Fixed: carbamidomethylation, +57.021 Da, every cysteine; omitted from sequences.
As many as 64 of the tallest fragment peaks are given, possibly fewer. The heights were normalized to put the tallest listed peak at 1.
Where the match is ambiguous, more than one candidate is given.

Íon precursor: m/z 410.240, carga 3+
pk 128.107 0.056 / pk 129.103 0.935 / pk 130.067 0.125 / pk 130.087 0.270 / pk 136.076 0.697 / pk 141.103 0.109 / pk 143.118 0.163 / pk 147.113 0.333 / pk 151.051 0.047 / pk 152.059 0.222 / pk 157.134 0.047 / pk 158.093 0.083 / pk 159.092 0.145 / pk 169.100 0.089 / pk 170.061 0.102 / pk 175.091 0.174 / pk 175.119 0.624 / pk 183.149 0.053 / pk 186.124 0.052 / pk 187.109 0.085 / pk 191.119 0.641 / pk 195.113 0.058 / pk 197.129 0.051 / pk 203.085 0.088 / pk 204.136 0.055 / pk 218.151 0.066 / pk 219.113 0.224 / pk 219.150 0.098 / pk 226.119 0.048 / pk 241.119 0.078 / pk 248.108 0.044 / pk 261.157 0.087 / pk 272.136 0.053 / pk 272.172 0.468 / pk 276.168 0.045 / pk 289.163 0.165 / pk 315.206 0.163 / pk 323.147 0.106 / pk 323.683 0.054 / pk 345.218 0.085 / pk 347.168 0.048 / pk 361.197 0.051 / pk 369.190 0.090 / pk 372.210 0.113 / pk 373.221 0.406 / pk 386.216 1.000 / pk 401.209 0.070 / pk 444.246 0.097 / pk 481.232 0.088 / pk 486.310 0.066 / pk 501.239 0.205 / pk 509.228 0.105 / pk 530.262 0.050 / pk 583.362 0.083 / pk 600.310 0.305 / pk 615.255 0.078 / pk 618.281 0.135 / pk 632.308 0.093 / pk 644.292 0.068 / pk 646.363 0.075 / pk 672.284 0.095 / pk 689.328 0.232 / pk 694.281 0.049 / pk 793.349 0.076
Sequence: KKYEPPIPTR
Certainty: confident
Mods: none
Elemental formula: C57H93N15O15
Calculated monoisotopic mass: 1227.6976 Da
Intensity explained: 30%
Bond coverage: 6 of 9
Protein's organism: Bombyx mori
Neutral mass: 1227.698 Da
Residues the ladder does not order: Y3-P5
Annotated peaks:
pk 128.107 0.056 = none / pk 129.103 0.935 = b2(2+) / pk 130.067 0.125 = none / pk 130.087 0.270 = none / pk 136.076 0.697 = imm Y / pk 141.103 0.109 = none / pk 143.118 0.163 = none / pk 147.113 0.333 = none / pk 151.051 0.047 = none / pk 152.059 0.222 = none / pk 157.134 0.047 = none / pk 158.093 0.083 = y1-NH3 / pk 159.092 0.145 = none / pk 169.100 0.089 = none / pk 170.061 0.102 = none / pk 175.091 0.174 = none / pk 175.119 0.624 = y1 / pk 183.149 0.053 = none / pk 186.124 0.052 = none / pk 187.109 0.085 = none / pk 191.119 0.641 = none / pk 195.113 0.058 = none / pk 197.129 0.051 = none / pk 203.085 0.088 = none / pk 204.136 0.055 = none / pk 218.151 0.066 = none / pk 219.113 0.224 = none / pk 219.150 0.098 = none / pk 226.119 0.048 = none / pk 241.119 0.078 = none / pk 248.108 0.044 = none / pk 261.157 0.087 = none / pk 272.136 0.053 = none / pk 272.172 0.468 = none / pk 276.168 0.045 = y2 / pk 289.163 0.165 = none / pk 315.206 0.163 = none / pk 323.147 0.106 = none / pk 323.683 0.054 = b5(2+) / pk 345.218 0.085 = none / pk 347.168 0.048 = none / pk 361.197 0.051 = none / pk 369.190 0.090 = none / pk 372.210 0.113 = b6(2+) / pk 373.221 0.406 = y3 / pk 386.216 1.000 = none / pk 401.209 0.070 = none / pk 444.246 0.097 = none / pk 481.232 0.088 = none / pk 486.310 0.066 = y4 / pk 501.239 0.205 = none / pk 509.228 0.105 = none / pk 530.262 0.050 = none / pk 583.362 0.083 = y5 / pk 600.310 0.305 = none / pk 615.255 0.078 = none / pk 618.281 0.135 = none / pk 632.308 0.093 = none / pk 644.292 0.068 = none / pk 646.363 0.075 = b5 / pk 672.284 0.095 = none / pk 689.328 0.232 = none / pk 694.281 0.049 = none / pk 793.349 0.076 = none

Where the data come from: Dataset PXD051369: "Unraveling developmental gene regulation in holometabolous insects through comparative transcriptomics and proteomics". Sample origin: Bombyx mori. Sample details: material: whole animal; time: pupa, day 3 post-pupation; stage: pupa. Digested with trypsin. Acquisition details: instrument Orbitrap Exploris 480, fragmentation HCD.